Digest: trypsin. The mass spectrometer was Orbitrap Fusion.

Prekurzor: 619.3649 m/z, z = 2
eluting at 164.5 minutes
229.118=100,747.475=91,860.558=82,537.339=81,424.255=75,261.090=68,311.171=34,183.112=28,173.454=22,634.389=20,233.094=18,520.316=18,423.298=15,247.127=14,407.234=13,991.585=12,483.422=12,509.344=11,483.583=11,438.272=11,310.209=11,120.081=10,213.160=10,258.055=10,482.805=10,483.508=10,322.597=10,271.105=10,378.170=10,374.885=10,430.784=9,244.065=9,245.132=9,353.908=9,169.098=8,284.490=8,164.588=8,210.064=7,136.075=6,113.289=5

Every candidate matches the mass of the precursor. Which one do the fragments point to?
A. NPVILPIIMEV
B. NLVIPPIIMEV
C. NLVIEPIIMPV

Option A. In terms of matched b and y ions, the counts are 9 for A, 7 for B and 0 for C.

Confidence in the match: high, 99%
Annotated peaks:
229.12 y2-18
747.48 b7
860.56 b8
537.34 b5
424.26 b4
261.09 int. ME
311.17 b3
634.39 b6
233.09 int. ME-28
520.32 b5-17
423.30 int. PVIL
247.13 y2
407.23 b4-17
991.59 b9
509.34 a5
213.16 int. VI
378.17 y3
245.13 int. IM